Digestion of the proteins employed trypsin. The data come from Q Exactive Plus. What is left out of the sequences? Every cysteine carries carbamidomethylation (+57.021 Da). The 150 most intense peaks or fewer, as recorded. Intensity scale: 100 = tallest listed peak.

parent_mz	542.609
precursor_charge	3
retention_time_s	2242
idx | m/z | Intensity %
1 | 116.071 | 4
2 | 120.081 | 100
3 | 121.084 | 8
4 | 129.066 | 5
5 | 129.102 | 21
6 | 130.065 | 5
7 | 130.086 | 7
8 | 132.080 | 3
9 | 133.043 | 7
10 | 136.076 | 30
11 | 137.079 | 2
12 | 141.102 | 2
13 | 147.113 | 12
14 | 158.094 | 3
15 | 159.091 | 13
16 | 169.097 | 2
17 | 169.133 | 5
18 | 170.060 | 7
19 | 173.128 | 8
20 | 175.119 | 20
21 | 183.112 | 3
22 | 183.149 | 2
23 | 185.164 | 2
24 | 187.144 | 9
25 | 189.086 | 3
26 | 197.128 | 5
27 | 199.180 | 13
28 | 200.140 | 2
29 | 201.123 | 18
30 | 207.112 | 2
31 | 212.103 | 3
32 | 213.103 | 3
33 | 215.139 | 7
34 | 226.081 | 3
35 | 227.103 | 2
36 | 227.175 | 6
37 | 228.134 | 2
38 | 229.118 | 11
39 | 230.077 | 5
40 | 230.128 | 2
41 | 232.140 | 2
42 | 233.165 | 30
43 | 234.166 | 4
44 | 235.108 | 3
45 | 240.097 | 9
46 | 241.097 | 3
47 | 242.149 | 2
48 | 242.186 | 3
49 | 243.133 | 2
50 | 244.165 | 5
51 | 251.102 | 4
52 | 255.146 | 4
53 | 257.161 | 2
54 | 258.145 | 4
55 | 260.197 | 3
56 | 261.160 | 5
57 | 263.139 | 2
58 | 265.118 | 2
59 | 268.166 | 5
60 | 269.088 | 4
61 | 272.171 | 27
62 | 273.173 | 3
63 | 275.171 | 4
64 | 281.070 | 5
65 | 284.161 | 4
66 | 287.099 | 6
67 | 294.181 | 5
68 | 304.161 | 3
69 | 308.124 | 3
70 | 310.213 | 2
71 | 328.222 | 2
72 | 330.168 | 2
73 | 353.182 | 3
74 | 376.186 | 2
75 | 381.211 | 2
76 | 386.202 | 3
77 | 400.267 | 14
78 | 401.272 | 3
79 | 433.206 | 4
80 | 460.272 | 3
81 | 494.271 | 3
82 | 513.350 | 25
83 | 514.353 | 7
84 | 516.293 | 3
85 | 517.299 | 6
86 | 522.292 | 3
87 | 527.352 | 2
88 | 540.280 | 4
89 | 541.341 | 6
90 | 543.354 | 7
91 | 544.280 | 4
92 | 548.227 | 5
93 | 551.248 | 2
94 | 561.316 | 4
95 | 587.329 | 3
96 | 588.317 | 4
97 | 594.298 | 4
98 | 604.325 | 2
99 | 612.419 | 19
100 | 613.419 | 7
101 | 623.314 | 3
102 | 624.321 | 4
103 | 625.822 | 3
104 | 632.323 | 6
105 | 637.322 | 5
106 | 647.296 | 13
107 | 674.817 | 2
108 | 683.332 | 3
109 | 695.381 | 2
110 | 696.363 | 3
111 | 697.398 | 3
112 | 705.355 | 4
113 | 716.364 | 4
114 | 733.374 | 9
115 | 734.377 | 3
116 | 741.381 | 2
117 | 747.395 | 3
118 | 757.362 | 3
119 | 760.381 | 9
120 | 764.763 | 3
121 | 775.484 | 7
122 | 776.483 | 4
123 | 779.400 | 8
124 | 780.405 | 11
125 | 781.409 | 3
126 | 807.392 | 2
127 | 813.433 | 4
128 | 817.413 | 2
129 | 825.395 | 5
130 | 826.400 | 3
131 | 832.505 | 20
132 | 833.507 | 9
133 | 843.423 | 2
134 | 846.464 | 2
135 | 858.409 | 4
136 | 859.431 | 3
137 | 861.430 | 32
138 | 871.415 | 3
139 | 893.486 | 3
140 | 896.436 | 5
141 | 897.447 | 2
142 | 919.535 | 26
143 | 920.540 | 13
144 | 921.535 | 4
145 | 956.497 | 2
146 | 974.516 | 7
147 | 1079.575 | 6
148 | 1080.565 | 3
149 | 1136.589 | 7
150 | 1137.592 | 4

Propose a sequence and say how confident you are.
{"FLDNGCSGYVLKPR": "firm, 99%"}

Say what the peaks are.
[(120.08, "imm(F)"), (121.08, "imm(F) 13C"), (133.04, "imm(C(cam))"), (136.08, "imm(Y)"), (137.08, "imm(Y) 13C"), (158.09, "y1-NH3"), (175.12, "y1"), (201.12, "internal-LD-CO"), (229.12, "internal-LD"), (230.08, "internal-DN"), (233.17, "a2"), (234.17, "a2 13C"), (242.19, "internal-LK"), (255.15, "y2-NH3"), (261.16, "b2"), (263.14, "internal-YV"), (272.17, "y2"), (273.17, "y2 13C"), (287.10, "internal-DNG"), (308.12, "internal-SGY"), (376.19, "b3"), (400.27, "y3"), (401.27, "y3 13C"), (460.27, "y8^2"), (513.35, "y4"), (514.35, "y4 13C"), (612.42, "y5"), (613.42, "y5 13C"), (625.82, "y11^2"), (674.82, "y12-NH3^2"), (683.33, "y12^2"), (775.48, "y6"), (776.48, "y6 13C"), (832.51, "y7"), (833.51, "y7 13C"), (919.54, "y8"), (920.54, "y8 13C"), (1079.58, "y9"), (1136.59, "y10"), (1137.59, "y10 13C")]